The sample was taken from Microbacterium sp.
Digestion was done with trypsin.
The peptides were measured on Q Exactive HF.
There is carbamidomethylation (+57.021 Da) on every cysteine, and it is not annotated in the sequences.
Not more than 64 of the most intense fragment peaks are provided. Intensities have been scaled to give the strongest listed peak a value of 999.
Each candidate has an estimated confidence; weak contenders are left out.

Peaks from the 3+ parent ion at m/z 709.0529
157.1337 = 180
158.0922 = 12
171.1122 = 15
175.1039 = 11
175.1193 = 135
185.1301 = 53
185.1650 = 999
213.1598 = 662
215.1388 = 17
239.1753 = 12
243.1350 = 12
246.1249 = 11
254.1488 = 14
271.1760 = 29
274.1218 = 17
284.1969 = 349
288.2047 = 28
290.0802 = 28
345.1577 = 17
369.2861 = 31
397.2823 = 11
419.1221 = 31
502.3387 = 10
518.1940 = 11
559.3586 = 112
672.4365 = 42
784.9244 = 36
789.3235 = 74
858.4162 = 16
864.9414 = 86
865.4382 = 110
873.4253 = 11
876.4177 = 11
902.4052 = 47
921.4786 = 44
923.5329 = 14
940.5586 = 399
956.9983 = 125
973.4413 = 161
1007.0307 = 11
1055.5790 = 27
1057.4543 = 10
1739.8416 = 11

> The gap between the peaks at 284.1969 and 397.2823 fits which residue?
Gap 113.0854: leucine or isoleucine (L/I), residue mass 113.0841.

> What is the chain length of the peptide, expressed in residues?
Residue count: 19.

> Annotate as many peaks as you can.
[(175.1193, "y1 +R"), (288.2047, "y2 +I"), (502.3387, "y4 +TI"), (559.3586, "y5 +G"), (672.4365, "y6 +L"), (940.5586, "y9 +PGN"), (1055.5790, "y10 +D"), (784.9244, "y14^2"), (864.9414, "y15^2 +C"), (921.4786, "y16^2 +I"), (956.9983, "y17^2 +A"), (213.1598, "b2 +LV"), (284.1969, "b3 +A"), (397.2823, "b4 +I"), (158.0922, "y1-NH3"), (271.1760, "y2-NH3"), (923.5329, "y9-NH3"), (185.1650, "a2"), (369.2861, "a4"), (157.1337, "internal AI-CO"), (171.1122, "internal VA"), (185.1301, "internal AI"), (215.1388, "internal TI"), (274.1218, "internal IC"), (290.0802, "internal CE"), (345.1577, "internal AIC"), (419.1221, "internal CEE"), (518.1940, "internal CEEV"), (865.4382, "y15^2+i")]

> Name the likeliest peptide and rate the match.
LVAICEEVRDPGNLGTIIR
Match confidence: very high, 99%
Alternatives: none in contention

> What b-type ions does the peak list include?
b2, b3 and b4.